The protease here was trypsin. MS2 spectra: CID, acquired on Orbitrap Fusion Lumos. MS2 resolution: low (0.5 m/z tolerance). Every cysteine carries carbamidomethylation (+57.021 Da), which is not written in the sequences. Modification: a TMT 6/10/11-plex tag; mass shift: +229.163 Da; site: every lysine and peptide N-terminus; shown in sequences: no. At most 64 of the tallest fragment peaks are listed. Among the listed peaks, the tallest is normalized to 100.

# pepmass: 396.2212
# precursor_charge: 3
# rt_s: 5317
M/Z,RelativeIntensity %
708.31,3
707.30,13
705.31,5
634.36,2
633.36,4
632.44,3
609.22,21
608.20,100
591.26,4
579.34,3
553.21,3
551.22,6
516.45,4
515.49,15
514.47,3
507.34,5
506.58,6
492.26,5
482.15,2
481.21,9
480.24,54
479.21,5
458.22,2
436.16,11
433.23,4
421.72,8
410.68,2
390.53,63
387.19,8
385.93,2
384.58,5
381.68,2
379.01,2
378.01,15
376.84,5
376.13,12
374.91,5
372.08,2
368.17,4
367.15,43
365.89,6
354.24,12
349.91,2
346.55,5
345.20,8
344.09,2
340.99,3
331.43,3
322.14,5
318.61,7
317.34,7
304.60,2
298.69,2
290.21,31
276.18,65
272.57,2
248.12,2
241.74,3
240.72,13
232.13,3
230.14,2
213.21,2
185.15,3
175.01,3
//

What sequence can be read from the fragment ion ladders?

From precursor m/z 396.2212 and charge 3+, the neutral mass comes to 1185.642 Da.

y series, reading in from the C-terminus, initial value water plus a proton (19.018):
y1 175.01: +155.99 = R
y2 322.14: +147.13 = F
y3 436.16: +114.02 = N
y4 551.22: +115.06 = D
y5 608.20: +56.98 = G
y6 707.30: +99.10 = V
Step from the final y ion to the whole peptide (MH+): 479.35 = possibly H + L/I, or S + Y, after taking off the terminal +229.16

The b ions, taken from the N-terminus, build up from a proton (1.007):
b1 367.15: +366.14 = H with the terminal +229.16
b2 480.24: +113.09 = L/I
b3 579.34: +99.10 = V

Match: HLVGDNFR, calculated mass 1185.646 Da. Caveat: nothing in these steps tells L from I.

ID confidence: confident
Assignments: 175.01: y1 | 322.14: y2 | 436.16: y3 | 551.22: y4 | 276.18: y4^2 | 608.20: y5 | 304.60: y5^2 | 707.30: y6 | 354.24: y6^2 | 410.68: y7^2 | 367.15: b1 | 480.24: b2 | 240.72: b2^2 | 579.34: b3 | 290.21: b3^2 | 376.13: b5^2 | 345.20: y6-H2O^2 | 390.53: precursor-H2O^3 | 368.17: b1 iso1 | 481.21: b2 iso1 | 609.22: y5 iso1 | 708.31: y6 iso1